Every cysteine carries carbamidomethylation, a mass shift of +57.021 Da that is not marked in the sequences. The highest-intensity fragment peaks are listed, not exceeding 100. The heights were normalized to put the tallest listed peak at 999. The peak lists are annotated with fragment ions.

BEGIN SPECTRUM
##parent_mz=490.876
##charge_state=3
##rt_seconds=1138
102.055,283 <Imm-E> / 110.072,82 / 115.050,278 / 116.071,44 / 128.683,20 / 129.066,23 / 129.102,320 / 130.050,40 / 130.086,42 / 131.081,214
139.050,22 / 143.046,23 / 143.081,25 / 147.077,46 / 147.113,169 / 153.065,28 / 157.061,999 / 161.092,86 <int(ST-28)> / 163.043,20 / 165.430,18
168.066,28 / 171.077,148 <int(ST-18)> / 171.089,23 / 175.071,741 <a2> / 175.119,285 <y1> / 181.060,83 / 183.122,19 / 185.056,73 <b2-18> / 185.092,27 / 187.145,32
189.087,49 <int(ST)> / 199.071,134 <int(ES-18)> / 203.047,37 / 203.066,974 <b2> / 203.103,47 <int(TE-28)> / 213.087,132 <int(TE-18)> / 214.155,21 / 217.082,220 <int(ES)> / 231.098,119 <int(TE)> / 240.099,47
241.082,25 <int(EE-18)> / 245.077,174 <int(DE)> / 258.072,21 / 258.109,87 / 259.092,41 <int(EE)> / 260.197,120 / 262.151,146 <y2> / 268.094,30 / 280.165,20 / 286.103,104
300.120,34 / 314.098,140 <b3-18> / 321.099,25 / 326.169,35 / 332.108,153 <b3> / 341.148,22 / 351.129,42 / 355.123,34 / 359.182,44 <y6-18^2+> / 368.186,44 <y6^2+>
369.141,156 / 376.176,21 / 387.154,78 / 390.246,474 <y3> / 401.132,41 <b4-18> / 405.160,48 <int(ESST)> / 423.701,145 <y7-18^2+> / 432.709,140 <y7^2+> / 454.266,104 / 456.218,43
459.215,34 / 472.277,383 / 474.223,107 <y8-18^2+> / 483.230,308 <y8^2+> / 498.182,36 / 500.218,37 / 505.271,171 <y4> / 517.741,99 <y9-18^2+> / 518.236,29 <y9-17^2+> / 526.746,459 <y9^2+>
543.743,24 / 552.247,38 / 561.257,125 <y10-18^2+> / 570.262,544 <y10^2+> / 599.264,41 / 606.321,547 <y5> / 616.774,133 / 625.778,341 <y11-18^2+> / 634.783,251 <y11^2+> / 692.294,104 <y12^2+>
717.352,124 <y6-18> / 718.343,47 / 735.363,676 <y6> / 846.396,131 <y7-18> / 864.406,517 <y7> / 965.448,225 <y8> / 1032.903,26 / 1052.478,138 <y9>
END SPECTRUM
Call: SDESSTEETDKSR (high, 99%)
PTMs: none; Formula: C55H91N17O30; Organism: Homo sapiens

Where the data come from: Organism: Homo sapiens. Sample details: material: cell line; strain: PEO1. The protease used was trypsin. Fragmentation: HCD.